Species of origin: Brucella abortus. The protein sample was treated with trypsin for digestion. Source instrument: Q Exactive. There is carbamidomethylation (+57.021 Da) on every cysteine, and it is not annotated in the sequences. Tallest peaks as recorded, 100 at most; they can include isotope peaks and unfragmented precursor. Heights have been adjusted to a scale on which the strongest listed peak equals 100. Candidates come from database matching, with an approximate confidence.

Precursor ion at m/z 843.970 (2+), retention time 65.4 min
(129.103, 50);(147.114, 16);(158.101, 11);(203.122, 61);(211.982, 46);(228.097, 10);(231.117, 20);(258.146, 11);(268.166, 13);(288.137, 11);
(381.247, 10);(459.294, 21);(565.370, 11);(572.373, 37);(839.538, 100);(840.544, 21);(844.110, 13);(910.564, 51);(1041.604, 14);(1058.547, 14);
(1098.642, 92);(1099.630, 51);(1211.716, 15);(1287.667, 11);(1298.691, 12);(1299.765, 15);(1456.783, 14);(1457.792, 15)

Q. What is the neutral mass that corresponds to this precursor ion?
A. Subtract 1.00728 from the m/z and multiply the result by 2: 1685.925 Da.

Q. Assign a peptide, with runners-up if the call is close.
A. MVGTSLGMAPAVLLAQK - 99%

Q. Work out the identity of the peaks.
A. 839.538 y8; 1098.642 y11; 203.122 a2; 910.564 y9; 129.103 y1-H2O; 572.373 y5; 459.294 y4; 840.544 y8 iso1; 231.117 b2; 147.114 y1; 1211.716 y12; 1041.604 y10; 268.166 int. PAV; 258.146 y2-NH3; 565.370 int. PAVLLA; 288.137 b3; 381.247 int. PAVL